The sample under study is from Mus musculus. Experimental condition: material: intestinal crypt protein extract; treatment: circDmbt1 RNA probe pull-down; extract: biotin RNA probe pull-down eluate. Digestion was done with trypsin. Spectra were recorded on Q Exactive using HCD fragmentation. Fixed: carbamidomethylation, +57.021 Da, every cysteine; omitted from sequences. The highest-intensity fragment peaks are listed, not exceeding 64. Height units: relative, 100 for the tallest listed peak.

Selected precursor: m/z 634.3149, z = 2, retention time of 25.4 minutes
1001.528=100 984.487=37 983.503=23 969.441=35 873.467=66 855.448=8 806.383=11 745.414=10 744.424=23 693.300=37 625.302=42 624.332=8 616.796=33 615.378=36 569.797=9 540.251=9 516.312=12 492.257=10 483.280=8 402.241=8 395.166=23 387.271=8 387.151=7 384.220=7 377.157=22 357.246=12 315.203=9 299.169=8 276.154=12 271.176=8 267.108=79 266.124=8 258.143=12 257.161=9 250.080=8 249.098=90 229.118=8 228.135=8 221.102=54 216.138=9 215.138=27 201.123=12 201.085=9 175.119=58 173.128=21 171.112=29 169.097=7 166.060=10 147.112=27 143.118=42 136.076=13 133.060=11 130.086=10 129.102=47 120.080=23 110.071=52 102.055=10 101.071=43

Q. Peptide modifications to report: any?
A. No, there is none to report.

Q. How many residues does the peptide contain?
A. Its length is 10 residues.

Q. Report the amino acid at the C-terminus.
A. R (arginine).

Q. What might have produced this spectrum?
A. EHQEEVEVLR (0.99)

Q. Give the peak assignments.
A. 101.07 is immonium Q; 102.06 is a_1; 110.07 is immonium H; 175.12 is y_1; 201.12 is internal EV-CO; 229.12 is internal EV; 249.10 is b_2-H2O; 266.12 is internal HQ; 267.11 is b_2; 271.18 is y_2-NH3; 377.16 is b_3-H2O; 387.15 is internal QEE; 387.27 is y_3; 395.17 is b_3; 492.26 is y_8-H2O^2; 516.31 is y_4; 569.80 is y_9^2; 615.38 is y_5; 744.42 is y_6; 855.45 is y_7-H2O; 873.47 is y_7; 1001.53 is y_8

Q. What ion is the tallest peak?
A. The signal at m/z 1001.528 is annotated y_8: the last 8 residues (QEEVEVLR), charge 1+.

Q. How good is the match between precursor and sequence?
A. Calculation gives m/z 634.3175, hence an error of -4.1 ppm.